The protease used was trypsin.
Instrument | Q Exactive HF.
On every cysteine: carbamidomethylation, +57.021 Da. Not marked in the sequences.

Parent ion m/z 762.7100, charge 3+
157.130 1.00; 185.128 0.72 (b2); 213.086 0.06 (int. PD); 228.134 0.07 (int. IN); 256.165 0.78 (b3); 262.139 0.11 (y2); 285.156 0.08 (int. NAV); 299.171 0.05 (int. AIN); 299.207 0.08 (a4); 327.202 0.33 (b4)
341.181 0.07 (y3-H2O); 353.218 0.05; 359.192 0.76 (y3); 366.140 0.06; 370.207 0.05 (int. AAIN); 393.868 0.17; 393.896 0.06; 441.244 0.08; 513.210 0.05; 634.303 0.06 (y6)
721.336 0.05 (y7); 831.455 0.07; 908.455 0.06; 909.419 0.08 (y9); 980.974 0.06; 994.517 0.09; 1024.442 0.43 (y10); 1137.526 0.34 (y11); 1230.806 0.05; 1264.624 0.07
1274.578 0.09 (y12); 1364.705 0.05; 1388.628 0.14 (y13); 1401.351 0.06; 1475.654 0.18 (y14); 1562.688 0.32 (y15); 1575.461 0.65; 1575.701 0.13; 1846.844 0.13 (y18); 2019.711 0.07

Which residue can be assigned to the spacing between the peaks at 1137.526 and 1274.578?
The gap is 137.052, which matches histidine (H), residue mass 137.059.

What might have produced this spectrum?
AIAAINAVSSNHLDSTSSSTPDK, high, 99%